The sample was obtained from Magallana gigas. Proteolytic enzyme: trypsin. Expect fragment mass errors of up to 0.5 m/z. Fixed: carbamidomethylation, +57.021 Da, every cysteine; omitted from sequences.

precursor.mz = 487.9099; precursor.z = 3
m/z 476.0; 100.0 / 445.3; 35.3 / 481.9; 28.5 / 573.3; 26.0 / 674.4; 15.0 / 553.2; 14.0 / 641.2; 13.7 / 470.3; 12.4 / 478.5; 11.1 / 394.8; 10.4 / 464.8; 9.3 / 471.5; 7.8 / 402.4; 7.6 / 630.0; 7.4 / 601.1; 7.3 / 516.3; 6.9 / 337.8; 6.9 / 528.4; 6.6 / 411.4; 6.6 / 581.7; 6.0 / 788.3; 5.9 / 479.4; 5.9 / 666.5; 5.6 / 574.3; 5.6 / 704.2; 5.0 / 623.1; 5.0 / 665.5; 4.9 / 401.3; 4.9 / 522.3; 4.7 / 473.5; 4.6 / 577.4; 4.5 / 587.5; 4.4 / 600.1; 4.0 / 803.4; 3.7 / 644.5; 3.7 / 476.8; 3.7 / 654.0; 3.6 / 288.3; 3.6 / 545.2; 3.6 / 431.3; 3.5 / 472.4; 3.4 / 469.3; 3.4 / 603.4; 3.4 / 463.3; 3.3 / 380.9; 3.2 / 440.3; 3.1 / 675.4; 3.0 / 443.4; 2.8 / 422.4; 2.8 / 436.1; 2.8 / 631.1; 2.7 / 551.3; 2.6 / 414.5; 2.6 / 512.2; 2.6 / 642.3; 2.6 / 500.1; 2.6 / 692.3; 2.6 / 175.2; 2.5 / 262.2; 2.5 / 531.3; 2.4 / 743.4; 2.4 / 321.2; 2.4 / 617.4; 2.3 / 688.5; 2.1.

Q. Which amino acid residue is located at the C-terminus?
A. It is arginine (R).

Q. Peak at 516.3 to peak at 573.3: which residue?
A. A difference of 57.0 is observed; it matches glycine (G), residue mass 57.0.

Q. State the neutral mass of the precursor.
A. From (m/z − 1.00728) × 3 we get 1460.708 Da.

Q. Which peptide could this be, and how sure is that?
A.
- HTLCEFTGDILR (99%)

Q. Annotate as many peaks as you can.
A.
y2 288.3
b6^2 394.8
y3 401.3
b7^2 445.3
b8-H2O^2 464.8
y8^2 476.0
parent-H2O^3 481.9
b4 512.2
y4 516.3
y5 573.3
y5+i 574.3
b5 641.2
b5+i 642.3
y6 674.4
y6+i 675.4
b6 788.3

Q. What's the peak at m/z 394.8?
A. At m/z 394.8: b6^2, corresponding to the first 6 residues (HTLCEF), charge 2+.

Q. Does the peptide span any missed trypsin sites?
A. No missed cleavages.

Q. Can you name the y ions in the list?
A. y2, y3, y4, y5, y6 and y8.